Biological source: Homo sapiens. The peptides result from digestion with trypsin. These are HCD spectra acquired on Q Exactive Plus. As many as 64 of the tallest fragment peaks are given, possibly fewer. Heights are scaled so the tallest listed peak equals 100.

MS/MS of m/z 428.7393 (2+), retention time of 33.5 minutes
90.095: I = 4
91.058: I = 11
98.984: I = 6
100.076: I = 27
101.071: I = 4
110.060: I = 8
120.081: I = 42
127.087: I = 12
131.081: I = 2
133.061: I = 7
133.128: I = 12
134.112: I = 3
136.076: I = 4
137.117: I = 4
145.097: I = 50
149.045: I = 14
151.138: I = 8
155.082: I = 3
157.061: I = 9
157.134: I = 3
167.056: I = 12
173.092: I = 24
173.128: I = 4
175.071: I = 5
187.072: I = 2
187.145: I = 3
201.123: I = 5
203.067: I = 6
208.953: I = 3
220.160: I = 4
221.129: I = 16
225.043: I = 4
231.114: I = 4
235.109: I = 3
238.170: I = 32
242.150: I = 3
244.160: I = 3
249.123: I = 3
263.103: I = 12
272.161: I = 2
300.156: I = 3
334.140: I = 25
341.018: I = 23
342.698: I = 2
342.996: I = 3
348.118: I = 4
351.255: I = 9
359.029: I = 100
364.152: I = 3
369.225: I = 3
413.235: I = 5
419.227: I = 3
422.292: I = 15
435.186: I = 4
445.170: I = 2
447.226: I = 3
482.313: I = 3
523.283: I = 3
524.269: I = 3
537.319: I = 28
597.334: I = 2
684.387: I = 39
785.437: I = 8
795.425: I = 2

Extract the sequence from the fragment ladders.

The 2+ precursor at m/z 428.7393 corresponds to a neutral mass of 855.464 Da.

The y-ion series, read from the C-terminus, with a start of 19.018 (water plus a proton):
y1 151.138: +132.120 = K(+4.03)
y2 238.170: +87.032 = S
y3 351.255: +113.085 = L/I
y4 422.292: +71.037 = A
y5 537.319: +115.027 = D
y6 684.387: +147.068 = F
y7 785.437: +101.050 = T
Gap between the last y ion and the whole peptide (MH+): 71.03 = A

Beginning at a proton (1.007), read the b ions from the N-terminus:
b2 173.092: +172.085 = a mass that would fit A + T
b4 435.186: +262.094 = a mass that would fit D + F, or M + M

Sequence matched: ATFDAISK[Label:2H(4)] (theoretical mass 855.464 Da). Note that the steps do not separate L from I.

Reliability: 0.99
Identified fragments: immonium F (120.081), y1-H2O (133.128), y1-NH3 (134.112), a2 (145.097), y1 (151.138), b2-H2O (155.082), b2 (173.092), internal IS-CO (173.128), internal DA (187.072), internal IS (201.123), y2-H2O (220.160), internal TF-CO (221.129), internal TF-H2O (231.114), internal FD-CO (235.109), y2 (238.170), internal TF (249.123), internal FD (263.103), internal AIS (272.161), internal DAI (300.156), internal FDA (334.140), y6^2 (342.698), y3 (351.255), internal TFD (364.152), y4 (422.292), b4 (435.186), internal FDAI (447.226), y5 (537.319), y6 (684.387), y7 (785.437)